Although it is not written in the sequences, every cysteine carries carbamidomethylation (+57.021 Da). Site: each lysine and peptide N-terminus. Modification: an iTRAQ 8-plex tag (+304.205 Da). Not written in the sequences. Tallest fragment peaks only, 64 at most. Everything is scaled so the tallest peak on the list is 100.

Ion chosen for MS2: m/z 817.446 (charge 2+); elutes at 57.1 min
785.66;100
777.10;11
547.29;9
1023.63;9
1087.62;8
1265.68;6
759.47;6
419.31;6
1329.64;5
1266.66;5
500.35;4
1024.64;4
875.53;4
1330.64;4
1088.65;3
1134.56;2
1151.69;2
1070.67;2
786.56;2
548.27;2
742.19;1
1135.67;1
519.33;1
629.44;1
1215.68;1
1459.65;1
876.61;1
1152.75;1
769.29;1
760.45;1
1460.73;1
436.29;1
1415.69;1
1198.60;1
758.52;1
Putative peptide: NQPDM[+15.9949]VELLVR [99%]
Modified residues: oxidation on M5; Formula: C63[13C]7H120N19[15N]O22S; Theoretical neutral mass: 1632.8812 Da; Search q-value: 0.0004; Protein match: RCG45481, isoform CRA_a (Asb6, A6JU06); Protein positions: 112-122; Observed mass: 1632.877 Da; Order not shown by the fragments: P3-D4, M5-E7, L8-R11
Explained peaks: 500.35 -> y4 | 875.53 -> y7 | 1087.62 -> y9 | 419.31 -> b1 | 547.29 -> b2 | 759.47 -> b4 | 1134.56 -> b7 | 1070.67 -> y9-NH3 | 519.33 -> a2 | 548.27 -> b2 iso1 | 760.45 -> b4 iso1 | 876.61 -> y7 iso1 | 1088.65 -> y9 iso1 | 1135.67 -> b7 iso1

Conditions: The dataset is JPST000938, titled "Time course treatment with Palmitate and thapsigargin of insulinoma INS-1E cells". Biological source: Rattus rattus. Sample conditions: material: INS-1E insulinoma cells; strain: INS-1E. The peptides result from digestion with trypsin. Acquisition: CID on LTQ Orbitrap Velos. Expect fragment mass errors of up to 0.5 m/z.